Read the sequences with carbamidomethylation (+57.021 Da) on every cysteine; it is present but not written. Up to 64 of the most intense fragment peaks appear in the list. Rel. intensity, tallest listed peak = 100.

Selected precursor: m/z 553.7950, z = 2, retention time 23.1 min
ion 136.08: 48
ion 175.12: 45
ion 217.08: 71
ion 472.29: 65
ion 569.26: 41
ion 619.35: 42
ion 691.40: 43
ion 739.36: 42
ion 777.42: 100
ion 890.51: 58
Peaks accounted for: 175.12 is y1, 217.08 is b2, 472.29 is y4, 619.35 is y5, 777.42 is y7, 890.51 is y8
Rank 1: TDLSAFPVTR
P(correct): 0.99
Modifications: none
Precursor error: -1.2 ppm
Share of listed intensity explained: 69%
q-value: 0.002
Stretches of unproven order: T1-D2, S4-A5, P7-T9

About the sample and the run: Conditions of this sample: material: biological traces on historical clothing; extract: SDS-PAGE single band, trypsin digest. Digestion protease: trypsin. Mass spectrometer: Orbitrap Astral.